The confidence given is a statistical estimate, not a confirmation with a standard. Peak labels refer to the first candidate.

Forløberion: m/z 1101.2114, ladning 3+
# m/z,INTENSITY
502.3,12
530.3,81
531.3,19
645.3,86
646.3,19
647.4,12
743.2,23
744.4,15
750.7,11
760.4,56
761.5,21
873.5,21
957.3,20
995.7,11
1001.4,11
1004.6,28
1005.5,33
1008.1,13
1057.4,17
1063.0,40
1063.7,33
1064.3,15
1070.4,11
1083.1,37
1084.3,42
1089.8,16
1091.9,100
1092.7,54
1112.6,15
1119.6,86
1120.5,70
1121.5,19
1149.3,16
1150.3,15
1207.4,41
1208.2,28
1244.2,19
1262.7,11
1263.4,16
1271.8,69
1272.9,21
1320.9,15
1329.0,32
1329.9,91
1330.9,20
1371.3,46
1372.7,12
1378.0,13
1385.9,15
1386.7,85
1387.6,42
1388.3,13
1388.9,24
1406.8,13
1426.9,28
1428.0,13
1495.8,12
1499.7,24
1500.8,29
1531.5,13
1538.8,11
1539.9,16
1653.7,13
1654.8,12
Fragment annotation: y21^2 at 1091.9, b10 at 1119.6, y6 at 645.3, y13 at 1386.7, y5 at 530.3, b10+i at 1120.5, b24^2 at 1271.8, y7 at 760.4, y26^2 at 1371.3, y13+i at 1387.6, y23^2 at 1207.4, y30^3 at 1063.0, b25^2 at 1329.0, b14-H2O at 1500.8, b9 at 1004.6, y14 at 1499.7, y8 at 873.5, y7+i at 761.5, y27^3 at 957.3, y5+i at 531.3, y6+i at 646.3, b7-NH3 at 744.4, y10-NH3 at 1112.6
Top candidate: N(+0.98)GFIQSLKDDPSQSANVLGEAQKLN(+0.98)DSQAPK (weak); else N(+0.98)GFIQSLKDDPSQSANVLGEAQKLNDSQ(+0.98)APK (very weak); else NGFIQ(+0.98)SLKDDPSQSANVLGEAQKLN(+0.98)DSQAPK (very weak)
Same sequence; the site is what is uncertain.
Observed mass: 3300.612 Da

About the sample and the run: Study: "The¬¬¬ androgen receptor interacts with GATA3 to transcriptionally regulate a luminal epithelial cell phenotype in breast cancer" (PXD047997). Taxon: Homo sapiens. Experimental condition: material: breast cancer cell line chromatin; extract: chromatin immunoprecipitation (RIME). Digestion of the proteins employed trypsin. These are CID spectra acquired on LTQ Orbitrap Velos. The fragment scans are low resolution (about ±0.5 m/z).